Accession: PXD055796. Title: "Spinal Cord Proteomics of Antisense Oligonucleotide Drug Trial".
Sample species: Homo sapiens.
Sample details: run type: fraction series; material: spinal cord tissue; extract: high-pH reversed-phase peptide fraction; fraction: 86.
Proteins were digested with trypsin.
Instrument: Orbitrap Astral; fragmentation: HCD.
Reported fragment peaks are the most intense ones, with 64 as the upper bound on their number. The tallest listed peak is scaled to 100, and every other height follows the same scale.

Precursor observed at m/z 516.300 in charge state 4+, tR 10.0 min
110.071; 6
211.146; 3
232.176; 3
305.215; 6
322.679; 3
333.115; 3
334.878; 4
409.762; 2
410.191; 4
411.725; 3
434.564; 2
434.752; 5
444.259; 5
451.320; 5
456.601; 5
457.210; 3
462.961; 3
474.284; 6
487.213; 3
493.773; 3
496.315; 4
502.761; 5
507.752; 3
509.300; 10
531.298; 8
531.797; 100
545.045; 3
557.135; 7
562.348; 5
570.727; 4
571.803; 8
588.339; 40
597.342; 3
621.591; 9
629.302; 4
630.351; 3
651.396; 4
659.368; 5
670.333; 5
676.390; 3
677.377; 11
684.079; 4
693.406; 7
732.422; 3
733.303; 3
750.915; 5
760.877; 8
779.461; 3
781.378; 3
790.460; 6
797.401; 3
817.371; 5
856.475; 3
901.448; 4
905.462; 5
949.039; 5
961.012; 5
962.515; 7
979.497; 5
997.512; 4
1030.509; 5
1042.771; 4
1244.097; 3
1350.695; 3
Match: [+304.2071]-RFPLEDIPLDE[-18.0106]K[+304.2071]
Match confidence: 80%
Other contenders: [+304.2071]-RFPLEDIPLD[-18.0106]EK[+304.2071] (confidence 10%)
These differ only in where the modification sits.
Source protein: 1-acyl-sn-glycerol-3-phosphate acyltransferase gamma (AGPAT3, Q9NRZ7); Location: 257-268
Fragment annotation (first sequence): 305.215: tag ion; 409.762: b4²⁺; 444.259: y5²⁺; 451.320: y1; 474.284: b5²⁺; 531.797: b6²⁺; 562.348: y2; 588.339: b7²⁺; 659.368: y3-H2O; 677.377: y3; 693.406: b9²⁺; 750.915: b10²⁺; 790.460: y4